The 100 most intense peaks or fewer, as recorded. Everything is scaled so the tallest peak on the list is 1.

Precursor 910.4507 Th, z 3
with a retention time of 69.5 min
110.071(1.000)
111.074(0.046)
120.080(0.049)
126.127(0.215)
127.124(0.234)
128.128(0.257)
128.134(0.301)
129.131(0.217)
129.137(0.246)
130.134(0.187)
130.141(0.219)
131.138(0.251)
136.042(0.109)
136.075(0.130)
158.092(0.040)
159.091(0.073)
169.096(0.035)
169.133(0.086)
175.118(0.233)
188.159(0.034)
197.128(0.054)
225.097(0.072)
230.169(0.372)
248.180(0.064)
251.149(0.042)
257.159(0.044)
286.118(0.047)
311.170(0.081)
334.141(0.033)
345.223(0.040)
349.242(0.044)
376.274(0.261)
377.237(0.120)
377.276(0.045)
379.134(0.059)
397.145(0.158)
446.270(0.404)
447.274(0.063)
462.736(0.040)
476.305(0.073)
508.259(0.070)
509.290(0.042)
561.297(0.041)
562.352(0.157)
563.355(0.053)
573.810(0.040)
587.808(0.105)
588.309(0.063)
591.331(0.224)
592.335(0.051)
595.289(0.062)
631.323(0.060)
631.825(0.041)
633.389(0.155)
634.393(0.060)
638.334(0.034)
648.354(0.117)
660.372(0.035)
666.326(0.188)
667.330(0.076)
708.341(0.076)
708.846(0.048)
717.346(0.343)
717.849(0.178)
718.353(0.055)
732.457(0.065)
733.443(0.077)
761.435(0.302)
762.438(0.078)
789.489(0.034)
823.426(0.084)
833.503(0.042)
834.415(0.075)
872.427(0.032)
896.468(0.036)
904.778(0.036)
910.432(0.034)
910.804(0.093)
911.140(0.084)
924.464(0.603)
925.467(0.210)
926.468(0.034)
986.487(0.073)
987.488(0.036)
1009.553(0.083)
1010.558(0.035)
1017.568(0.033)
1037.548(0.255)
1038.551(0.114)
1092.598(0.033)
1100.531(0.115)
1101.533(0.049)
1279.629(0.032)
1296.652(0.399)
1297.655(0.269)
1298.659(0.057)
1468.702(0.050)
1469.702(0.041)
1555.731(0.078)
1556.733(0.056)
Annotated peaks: 110.071 is imm H, 111.074 is imm H isotope, 120.080 is imm F, 126.127 is reporter, 127.124 is reporter, 128.128 is reporter, 128.134 is reporter, 129.131 is reporter, 129.137 is reporter, 130.134 is reporter, 130.141 is reporter, 131.138 is reporter, 136.075 is imm Y, 158.092 is y1-17, 169.133 is internal-PV-28, 175.118 is y1, 197.128 is internal-PV, 225.097 is internal-HS, 230.169 is tag ion, 251.149 is internal-IH, 257.159 is y2-17, 311.170 is internal-PVN, 334.141 is internal-GLM(diox), 345.223 is y3, 349.242 is a1, 377.237 is b1, 397.145 is internal-HSGD, 446.270 is y4, 447.274 is y4 isotope, 476.305 is b2, 561.297 is y5, 587.808 is b8^2, 588.309 is b8^2 isotope, 591.331 is b3, 592.335 is b3 isotope, 631.323 is b9^2, 631.825 is b9^2 isotope, 648.354 is b4, 708.341 is b11-18^2, 708.846 is b11-18^2 isotope, 717.346 is b11^2, 717.849 is b11^2 isotope, 718.353 is b11^2 2nd isotope, 733.443 is a5, 761.435 is b5, 762.438 is b5 isotope, 823.426 is y7, 872.427 is b14^2, 896.468 is a6, 904.778 is precursor-17^3, 924.464 is b6, 925.467 is b6 isotope, 926.468 is b6 2nd isotope, 986.487 is y8, 987.488 is y8 isotope, 1009.553 is a7, 1010.558 is a7 isotope, 1037.548 is b7, 1038.551 is b7 isotope, 1100.531 is y9, 1101.533 is y9 isotope, 1279.629 is y11-17, 1296.652 is y11, 1297.655 is y11 isotope, 1298.659 is y11 2nd isotope, 1468.702 is y13, 1469.702 is y13 isotope, 1555.731 is y14, 1556.733 is y14 isotope
Suggested sequence: (tmt)-FVDGLM(diox)IHSGDPVNYYVDTAVR
Confidence: 0.90
Chemical formula: C119[13C]4H186N29[15N]O38S | Theoretical neutral mass: 2728.3370 Da | Precursor error: -2.4 ppm | Bonds covered: 17 of 21 | From protein: Small ribosomal subunit protein uS3 (Rps3, P62908)

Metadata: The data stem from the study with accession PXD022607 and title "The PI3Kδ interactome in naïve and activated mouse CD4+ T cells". Species: Mus musculus. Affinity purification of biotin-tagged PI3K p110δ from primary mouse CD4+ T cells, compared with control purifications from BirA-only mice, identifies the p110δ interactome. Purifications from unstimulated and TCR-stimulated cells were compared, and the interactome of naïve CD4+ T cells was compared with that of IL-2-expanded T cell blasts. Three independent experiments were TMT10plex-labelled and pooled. The sample: material: CD4+ T cell blasts; extract: streptavidin affinity purification; mixed: p110δ-AviTag vs control pull-down, unstimulated vs TCR-stimulated. Protein cleavage by trypsin. Recorded with HCD fragmentation (instrument: Q Exactive Plus).